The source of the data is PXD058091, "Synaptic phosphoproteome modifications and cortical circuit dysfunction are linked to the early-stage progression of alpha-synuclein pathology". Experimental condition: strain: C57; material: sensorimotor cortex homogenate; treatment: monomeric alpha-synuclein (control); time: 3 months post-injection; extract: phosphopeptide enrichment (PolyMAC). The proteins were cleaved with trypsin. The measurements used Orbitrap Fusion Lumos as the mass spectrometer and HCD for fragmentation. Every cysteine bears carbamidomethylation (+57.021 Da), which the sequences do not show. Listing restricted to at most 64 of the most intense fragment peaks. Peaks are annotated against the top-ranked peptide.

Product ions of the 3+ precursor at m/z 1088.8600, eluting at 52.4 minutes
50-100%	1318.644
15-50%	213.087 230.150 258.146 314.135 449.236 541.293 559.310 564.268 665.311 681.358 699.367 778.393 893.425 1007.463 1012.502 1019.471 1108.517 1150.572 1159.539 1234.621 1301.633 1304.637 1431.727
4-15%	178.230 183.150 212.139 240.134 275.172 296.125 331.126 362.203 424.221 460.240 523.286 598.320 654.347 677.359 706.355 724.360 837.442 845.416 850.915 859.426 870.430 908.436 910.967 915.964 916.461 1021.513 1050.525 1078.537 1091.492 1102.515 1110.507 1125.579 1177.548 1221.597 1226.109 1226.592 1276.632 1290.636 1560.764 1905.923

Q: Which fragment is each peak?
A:
ion	m/z
internal TK-H2O	212.139
b2-H2O	213.087
internal TK	230.150
y2-NH3	258.146
y2	275.172
b3-H2O	314.135
internal TND	331.126
y3	362.203
y4	449.236
b4	460.240
b5-H2O	541.293
b5	559.310
y5	564.268
b6-H2O	598.320
internal PITNDI	654.347
y6	665.311
b7-H3PO4	699.367
y7	778.393
y8	893.425
y9	1007.463
b10-H3PO4	1012.502
y18²⁺	1021.513
y10-NH3	1091.492
y10	1108.517
b11-H3PO4	1125.579
y11	1221.597
y22-NH3²⁺	1226.109
y22²⁺	1234.621
y12-NH3	1301.633
y24-H3PO4²⁺	1304.637
y12	1318.644
y13	1431.727
y14	1560.764

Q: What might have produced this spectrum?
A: ETTKVGT[Phospho]PTDIHSEKELPITNDITDSSQK
Confidence: 95%

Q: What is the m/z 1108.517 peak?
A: The annotation at m/z 1108.517 is y10, which stands for the last 10 residues (TNDITDSSQK), charge 1+.

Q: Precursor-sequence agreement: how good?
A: Calculation gives m/z 1088.8555, hence an error of +4.1 ppm.

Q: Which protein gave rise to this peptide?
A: Ankyrin-2 (Ank2, Q8C8R3), residues 2226 to 2254.

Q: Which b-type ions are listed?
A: b4 and b5.